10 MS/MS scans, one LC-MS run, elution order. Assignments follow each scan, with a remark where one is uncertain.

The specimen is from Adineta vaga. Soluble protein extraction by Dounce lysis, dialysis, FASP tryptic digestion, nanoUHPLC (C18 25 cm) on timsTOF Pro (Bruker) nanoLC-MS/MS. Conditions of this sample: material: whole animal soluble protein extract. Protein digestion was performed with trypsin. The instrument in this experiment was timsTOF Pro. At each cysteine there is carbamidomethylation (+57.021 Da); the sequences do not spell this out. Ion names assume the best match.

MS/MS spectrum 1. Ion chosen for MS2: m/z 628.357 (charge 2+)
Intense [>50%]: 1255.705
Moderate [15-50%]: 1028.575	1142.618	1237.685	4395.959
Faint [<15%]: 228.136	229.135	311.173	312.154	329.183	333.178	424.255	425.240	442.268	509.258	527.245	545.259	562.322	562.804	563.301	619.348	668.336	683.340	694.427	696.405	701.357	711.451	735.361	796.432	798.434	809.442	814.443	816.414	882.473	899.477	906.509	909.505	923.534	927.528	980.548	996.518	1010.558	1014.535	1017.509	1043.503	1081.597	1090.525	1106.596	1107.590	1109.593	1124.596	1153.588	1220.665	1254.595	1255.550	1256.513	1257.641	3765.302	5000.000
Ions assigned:
y3 +GEK 333.178
y5 +PD 545.259
y6 +R 701.357
y7 +I 814.443
y8 +L 927.528
y9 +T 1028.575
y10 +N 1142.618
b2 +IN 228.136
b3 +T 329.183
b4 +L 442.268
b6 +IR 711.451
b8 +PD 923.534
b9 +G 980.548
b10 +E 1109.593
y5-H2O 527.245
y6-H2O 683.340
y7-H2O 796.432
y9-H2O 1010.558
y10-H2O 1124.596
y10-H2O^2 562.804
y10-NH3^2 563.301
b3-H2O 311.173
b3-NH3 312.154
b4-H2O 424.255
b4-NH3 425.240
b6-NH3 694.427
b8-NH3 906.509
a10 1081.597
precursor-H2O^2 619.348
precursor 1255.705
Possible peptides:
1) INTLIRPDGEK, firm
Modifications: none
Matched intensity: 70%
Neutral mass: 1254.699 Da

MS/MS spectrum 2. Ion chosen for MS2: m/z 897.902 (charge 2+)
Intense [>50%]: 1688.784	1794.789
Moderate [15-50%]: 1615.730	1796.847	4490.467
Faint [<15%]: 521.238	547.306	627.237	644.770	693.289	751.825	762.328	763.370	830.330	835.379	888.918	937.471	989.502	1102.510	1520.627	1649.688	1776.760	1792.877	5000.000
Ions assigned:
y4 521.238
y6 +GD 693.289
b7 763.370
b10 +AMH 1102.510
b14 1520.627
precursor 1794.789
Possible peptides:
1) GRDFTVSAMHGDMDQK, good
Modifications: none
Matched intensity: 40%
Neutral mass: 1793.789 Da

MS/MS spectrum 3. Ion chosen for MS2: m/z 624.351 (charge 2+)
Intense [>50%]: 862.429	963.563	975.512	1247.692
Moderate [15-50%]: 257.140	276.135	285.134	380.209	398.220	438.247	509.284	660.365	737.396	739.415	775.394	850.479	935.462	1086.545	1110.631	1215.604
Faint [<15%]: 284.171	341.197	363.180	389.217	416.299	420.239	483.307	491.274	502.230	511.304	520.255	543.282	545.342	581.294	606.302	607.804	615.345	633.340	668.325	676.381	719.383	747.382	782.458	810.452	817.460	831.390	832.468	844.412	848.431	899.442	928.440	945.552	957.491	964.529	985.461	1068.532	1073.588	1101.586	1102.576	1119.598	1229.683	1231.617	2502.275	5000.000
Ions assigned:
y2 +HK 284.171
y3 +G 341.197
y4 +P 438.247
y5 +A 509.284
y7 +LD 737.396
y8 +I 850.479
y9 +I 963.563
y10 +F 1110.631
b2 +HF 285.134
b3 +I 398.220
b4 +I 511.304
b6 +LD 739.415
b7 +A 810.452
b9 +PG 964.529
b10 +H 1101.586
y4-H2O 420.239
y6-H2O 606.302
y7-H2O 719.383
y8-H2O 832.468
y9-H2O 945.552
b3-H2O 380.209
a2 257.140
a4 483.307
a7 782.458
a10 1073.588
precursor-H2O^2 615.345
precursor 1247.692
internal APGH 363.180
Possible peptides:
1) HFIILDAPGHK, firm
Modifications: none
Matched intensity: 55%
Neutral mass: 1246.687 Da

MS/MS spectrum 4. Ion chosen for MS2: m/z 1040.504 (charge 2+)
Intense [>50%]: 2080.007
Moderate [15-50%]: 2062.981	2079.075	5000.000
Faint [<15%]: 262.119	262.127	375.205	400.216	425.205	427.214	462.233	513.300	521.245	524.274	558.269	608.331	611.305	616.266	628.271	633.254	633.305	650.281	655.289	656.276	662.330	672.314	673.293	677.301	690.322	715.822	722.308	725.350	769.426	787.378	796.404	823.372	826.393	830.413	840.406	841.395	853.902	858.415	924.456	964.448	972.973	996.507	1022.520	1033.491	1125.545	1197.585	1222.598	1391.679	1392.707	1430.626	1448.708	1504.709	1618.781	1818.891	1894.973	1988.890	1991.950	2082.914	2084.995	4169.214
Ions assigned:
y3 +YDK 425.205
y4 +V 524.274
y5 +S 611.305
y6 +N 725.350
y7 +T 826.393
y9 +AV 996.507
y10 +E 1125.545
y11 +P 1222.598
y16 1618.781
b2 +FN 262.119
b3 +I 375.205
b4 +S 462.233
b6 +NG 633.305
b7 +G 690.322
b8 +P 787.378
b9 +A 858.415
b18 1818.891
b5-H2O 558.269
b6-NH3 616.266
b7-H2O 672.314
b7-NH3 673.293
b9-H2O 840.406
b9-NH3 841.395
a7 662.330
precursor 2080.007
Possible peptides:
1) FNISNGGPAPEAVTNSVYDK, firm
Modifications: none
Matched intensity: 54%
Neutral mass: 2078.993 Da

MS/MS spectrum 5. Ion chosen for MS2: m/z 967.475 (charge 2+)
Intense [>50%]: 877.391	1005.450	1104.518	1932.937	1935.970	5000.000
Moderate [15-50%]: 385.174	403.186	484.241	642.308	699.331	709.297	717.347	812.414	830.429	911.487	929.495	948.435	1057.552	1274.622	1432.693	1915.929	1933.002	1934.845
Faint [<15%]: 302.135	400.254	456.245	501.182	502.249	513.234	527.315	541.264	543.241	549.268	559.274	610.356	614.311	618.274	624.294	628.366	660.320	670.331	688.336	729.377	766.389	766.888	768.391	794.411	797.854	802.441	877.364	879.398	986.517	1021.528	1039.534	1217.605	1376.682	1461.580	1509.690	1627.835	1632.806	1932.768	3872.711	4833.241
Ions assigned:
y5 549.268
y6 +C 709.297
y8 +PA 877.391
y9 +A 948.435
y10 +G 1005.450
y11 +V 1104.518
y12 +L 1217.605
y13 +G 1274.622
y14^2 +T 688.336
y15 +G 1432.693
y16^2 +V 766.389
y17 +T 1632.806
b3 +SDV 302.135
b4 +T 403.186
b5 +V 502.249
b6 +G 559.274
b7 +T 660.320
b8 +G 717.347
b9 +L 830.429
b10 +V 929.495
b11 +G 986.517
b12 +A 1057.552
b4-H2O 385.174
b5-H2O 484.241
b6-H2O 541.264
b7-H2O 642.308
b8-H2O 699.331
b9-H2O 812.414
b10-H2O 911.487
b12-H2O 1039.534
y16^2 M+1 766.888
Possible peptides:
1) SDVTVGTGLVGAPACGDVMK, firm
Modifications: only the fixed ones
Matched intensity: 60%
Neutral mass: 1932.935 Da

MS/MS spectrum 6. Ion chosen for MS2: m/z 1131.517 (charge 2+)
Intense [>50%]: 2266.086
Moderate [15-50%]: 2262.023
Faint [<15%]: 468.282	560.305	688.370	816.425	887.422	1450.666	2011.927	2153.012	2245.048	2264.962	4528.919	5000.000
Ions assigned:
y8 887.422
y18 2011.927
b5 560.305
precursor 2262.023
Possible peptides:
1) YSPLVTSYDYDAPLNESGDR, tentative
Neutral mass: 2261.019 Da

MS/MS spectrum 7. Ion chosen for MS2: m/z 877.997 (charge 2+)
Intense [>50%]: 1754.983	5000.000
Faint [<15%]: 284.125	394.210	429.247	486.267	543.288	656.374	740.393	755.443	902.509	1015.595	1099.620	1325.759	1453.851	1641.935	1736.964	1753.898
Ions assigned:
y5 429.247
y6 +G 486.267
y7 +G 543.288
y8 +L 656.374
y9 +V 755.443
y10 +F 902.509
y11 +I 1015.595
y14 +PNV 1325.759
y15 +K 1453.851
y17 +ST 1641.935
b7 740.393
b10 +IFV 1099.620
b3-H2O 284.125
precursor 1754.983
Possible peptides:
1) (+42.01)-ASTKPNVIFVLGGPGAGK, good
Modifications: acetylation on the N-terminus
Matched intensity: 58%
Neutral mass: 1753.979 Da

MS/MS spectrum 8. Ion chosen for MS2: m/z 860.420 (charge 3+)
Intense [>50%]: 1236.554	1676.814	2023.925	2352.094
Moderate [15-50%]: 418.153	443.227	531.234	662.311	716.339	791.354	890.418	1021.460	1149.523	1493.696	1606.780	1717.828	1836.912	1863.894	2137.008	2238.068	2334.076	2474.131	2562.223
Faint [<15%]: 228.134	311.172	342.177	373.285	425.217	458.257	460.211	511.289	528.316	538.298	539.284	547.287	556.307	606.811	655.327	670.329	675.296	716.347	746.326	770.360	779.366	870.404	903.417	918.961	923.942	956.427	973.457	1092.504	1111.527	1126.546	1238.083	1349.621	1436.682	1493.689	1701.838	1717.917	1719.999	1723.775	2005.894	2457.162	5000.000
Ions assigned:
y4 547.287
y5 +D 662.311
y6 +E 791.354
y7 +V 890.418
y8 +M 1021.460
y9 +A 1092.504
y10 +G 1149.523
y11 +S 1236.554
y12 +I 1349.621
y13 +S 1436.682
y14 +G 1493.689
y15 +I 1606.780
y17 +WA 1863.894
y18 +C 2023.925
y19 +L 2137.008
y20 +T 2238.068
y21 +N 2352.094
b2 +NL 228.134
b3 +N 342.177
b4 +T 443.227
b5 +L 556.307
b6 +C 716.339
b8 +WA 973.457
y17-NH3^2 923.942
y18-H2O 2005.894
y21-H2O 2334.076
b4-H2O 425.217
b5-H2O 538.298
b5-NH3 539.284
b8-NH3 956.427
b10-NH3 1126.546
a5 528.316
internal CWA 418.153
Possible peptides:
1) NLNTLCWAIGSISGAMVEDDEKR, firm
Modifications: only the fixed ones
Matched intensity: 66%
Neutral mass: 2578.238 Da

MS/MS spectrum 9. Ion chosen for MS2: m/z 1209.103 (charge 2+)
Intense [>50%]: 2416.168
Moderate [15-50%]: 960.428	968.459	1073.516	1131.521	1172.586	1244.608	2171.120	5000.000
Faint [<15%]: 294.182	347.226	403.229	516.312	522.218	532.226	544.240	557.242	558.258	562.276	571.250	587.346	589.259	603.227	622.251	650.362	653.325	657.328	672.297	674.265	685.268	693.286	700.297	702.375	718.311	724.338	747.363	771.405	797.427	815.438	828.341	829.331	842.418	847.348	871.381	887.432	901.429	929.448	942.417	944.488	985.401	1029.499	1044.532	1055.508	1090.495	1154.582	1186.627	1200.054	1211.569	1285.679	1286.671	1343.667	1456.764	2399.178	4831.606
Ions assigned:
y3 +IDR 403.229
y4 +I 516.312
y5 +A 587.346
y6 +D 702.375
y8 +EI 944.488
y10 +IE 1186.627
y11^2 +L 650.362
b5 622.251
b6 +A 693.286
b8-H2O 985.401
precursor-H2O^2 1200.054
Possible peptides:
1) YTNNEAYFDLIEEIDAIIDR, good
Modifications: none
Matched intensity: 7%
Neutral mass: 2416.191 Da

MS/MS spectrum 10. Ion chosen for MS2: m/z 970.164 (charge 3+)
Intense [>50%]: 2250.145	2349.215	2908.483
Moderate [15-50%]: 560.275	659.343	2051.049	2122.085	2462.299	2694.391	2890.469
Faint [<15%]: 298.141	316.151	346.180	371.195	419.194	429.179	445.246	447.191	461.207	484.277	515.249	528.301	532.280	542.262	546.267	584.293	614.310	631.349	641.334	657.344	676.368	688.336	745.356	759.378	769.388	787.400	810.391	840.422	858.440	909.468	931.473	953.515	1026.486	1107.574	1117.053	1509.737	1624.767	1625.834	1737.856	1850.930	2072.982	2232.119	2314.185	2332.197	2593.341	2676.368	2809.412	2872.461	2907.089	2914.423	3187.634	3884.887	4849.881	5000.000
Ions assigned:
y6 810.391
y7 +V 909.468
y12 1509.737
y13 +D 1624.767
y14 +L 1737.856
y15 +L 1850.930
y17 +IS 2051.049
y18 +A 2122.085
y19 +Q 2250.145
y20 +V 2349.215
y21 +I 2462.299
y22 +M 2593.341
y23 +T 2694.391
y24 +D 2809.412
b3 +VDT 316.151
b4 +M 447.191
b5 +I 560.275
b6 +V 659.343
b7 +Q 787.400
b8 +A 858.440
y19-H2O 2232.119
y19-NH3^2 1117.053
y20-NH3 2332.197
y23-H2O 2676.368
b3-H2O 298.141
b4-H2O 429.179
b5-H2O 542.262
b6-H2O 641.334
b7-H2O 769.388
b8-H2O 840.422
b9-H2O 953.515
a4 419.194
a5 532.280
a6 631.349
precursor 2908.483
internal TMI 346.180
internal TMIV 445.246
internal DTMI 461.207
Possible peptides:
1) VDTMIVQAISLLDDLDKEVNNYIMR, firm
Modifications: none
Matched intensity: 85%
Neutral mass: 2907.470 Da